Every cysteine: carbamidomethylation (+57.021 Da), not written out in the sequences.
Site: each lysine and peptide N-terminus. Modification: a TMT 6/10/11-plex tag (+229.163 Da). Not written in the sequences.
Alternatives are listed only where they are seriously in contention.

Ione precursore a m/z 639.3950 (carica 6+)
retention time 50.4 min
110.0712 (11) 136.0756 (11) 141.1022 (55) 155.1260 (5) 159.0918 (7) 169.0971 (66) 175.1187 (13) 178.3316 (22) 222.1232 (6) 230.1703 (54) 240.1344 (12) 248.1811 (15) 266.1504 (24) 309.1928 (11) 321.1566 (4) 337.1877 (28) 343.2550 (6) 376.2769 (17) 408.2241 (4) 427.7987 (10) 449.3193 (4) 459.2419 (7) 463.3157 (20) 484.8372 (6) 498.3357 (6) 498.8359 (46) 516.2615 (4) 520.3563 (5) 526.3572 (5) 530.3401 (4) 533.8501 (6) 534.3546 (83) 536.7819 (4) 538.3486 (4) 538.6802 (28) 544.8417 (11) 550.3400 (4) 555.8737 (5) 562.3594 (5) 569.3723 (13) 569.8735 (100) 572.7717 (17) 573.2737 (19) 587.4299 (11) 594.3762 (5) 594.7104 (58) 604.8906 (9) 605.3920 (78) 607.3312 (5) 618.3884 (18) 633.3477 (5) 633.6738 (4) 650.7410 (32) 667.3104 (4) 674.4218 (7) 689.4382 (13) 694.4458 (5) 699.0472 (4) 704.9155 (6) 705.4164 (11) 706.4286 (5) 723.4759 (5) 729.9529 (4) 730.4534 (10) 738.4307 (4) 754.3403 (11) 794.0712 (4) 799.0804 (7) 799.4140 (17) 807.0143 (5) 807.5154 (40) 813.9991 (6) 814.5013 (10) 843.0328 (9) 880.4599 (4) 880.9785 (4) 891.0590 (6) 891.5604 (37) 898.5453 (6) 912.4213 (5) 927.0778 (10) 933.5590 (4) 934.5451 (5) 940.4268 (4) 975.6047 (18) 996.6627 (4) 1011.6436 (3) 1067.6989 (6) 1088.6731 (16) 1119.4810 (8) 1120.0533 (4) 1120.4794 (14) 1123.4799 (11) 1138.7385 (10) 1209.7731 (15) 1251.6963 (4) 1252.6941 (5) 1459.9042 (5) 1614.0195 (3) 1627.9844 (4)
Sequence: KPVAAAAAAPAPAPAPAPAPAPAKPKEEK
Confidence: confident, 99%
Other contenders: none
Modifications: only the fixed ones; Theoretical neutral mass: 3830.3160 Da; Error: +2.7 ppm; Share of listed intensity explained: 69%; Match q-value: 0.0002; Organism: Homo sapiens; Measured neutral mass: 3830.326 Da
Fragment annotation: int. AP-CO at 141.1022 | int. AP at 169.0971 | intact tag at 230.1703 | int. AAP at 240.1344 | int. PAP at 266.1504 | int. APAP at 337.1877 | y1+ at 376.2769 | b4++ at 427.7987 | b5++ at 463.3157 | b6++ at 498.8359 | int. PAK at 526.3572 | b7++ at 534.3546 | y8+++ at 538.6802 | y5++ at 544.8417 | y9+++ at 562.3594 | b8++ at 569.8735 | b1+ at 587.4299 | y10+++ at 594.7104 | b9++ at 605.3920 | y11+++ at 618.3884 | y12+++ at 650.7410 | y13+++ at 674.4218 | b11++ at 689.4382 | int. PAPAK at 694.4458 | y6++ at 723.4759 | y15+++ at 730.4534 | y8++ at 807.5154 | y9++ at 843.0328 | y10++ at 891.5604 | y21+++ at 898.5453 | y11++ at 927.0778 | y12++ at 975.6047 | b6+ at 996.6627 | b7+ at 1067.6989 | y5+ at 1088.6731 | b8+ at 1138.7385 | b9+ at 1209.7731 | y8+ at 1614.0195

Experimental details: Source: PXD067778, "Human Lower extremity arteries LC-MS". The sample comes from Homo sapiens. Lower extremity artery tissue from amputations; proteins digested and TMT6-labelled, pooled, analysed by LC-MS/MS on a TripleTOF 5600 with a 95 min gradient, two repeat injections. Recorded for this sample: material: lower extremity artery. The digestion used trypsin. How were the spectra acquired? On TripleTOF 5600, using HCD.